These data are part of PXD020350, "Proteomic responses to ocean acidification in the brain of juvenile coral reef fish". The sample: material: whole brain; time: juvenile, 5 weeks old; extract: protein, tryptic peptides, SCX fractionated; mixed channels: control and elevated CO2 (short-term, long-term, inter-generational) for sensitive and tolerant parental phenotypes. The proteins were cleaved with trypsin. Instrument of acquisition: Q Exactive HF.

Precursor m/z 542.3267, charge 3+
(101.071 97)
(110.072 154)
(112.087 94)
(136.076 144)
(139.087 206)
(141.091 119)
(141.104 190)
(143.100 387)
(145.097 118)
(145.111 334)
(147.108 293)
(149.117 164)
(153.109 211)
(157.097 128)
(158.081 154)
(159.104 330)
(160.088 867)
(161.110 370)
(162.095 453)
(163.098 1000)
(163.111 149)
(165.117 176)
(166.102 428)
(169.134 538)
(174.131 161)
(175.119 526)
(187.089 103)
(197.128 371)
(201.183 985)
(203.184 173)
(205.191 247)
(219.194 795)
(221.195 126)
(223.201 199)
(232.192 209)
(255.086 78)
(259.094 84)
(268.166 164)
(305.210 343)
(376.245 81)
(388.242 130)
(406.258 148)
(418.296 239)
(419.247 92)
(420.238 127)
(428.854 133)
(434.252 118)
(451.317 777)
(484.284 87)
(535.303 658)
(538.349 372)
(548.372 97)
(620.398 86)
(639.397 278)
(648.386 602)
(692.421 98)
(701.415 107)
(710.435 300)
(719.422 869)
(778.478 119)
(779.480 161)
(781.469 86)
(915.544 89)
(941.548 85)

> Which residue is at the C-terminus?
Lysine, K.

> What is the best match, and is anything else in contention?
(+304.21)-TEIAPVATSK(+304.21) (confidence 0.99)

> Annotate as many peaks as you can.
719.422,b4
451.317,y1
535.303,b2
648.386,b3
538.349,y2
305.210,whole tag
710.435,y4
639.397,y3
268.166,internal-APV
406.258,b1
701.415,b4-H2O
692.421,y4-H2O
915.544,b6

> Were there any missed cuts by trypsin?
None present.

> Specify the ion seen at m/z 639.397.
The signal at m/z 639.397 is annotated y3: the last 3 residues (TSK), charge 1+.

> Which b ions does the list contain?
b1, b2, b3, b4 and b6.

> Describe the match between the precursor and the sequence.
The error is -4.6 ppm, given a calculated m/z of 542.3292.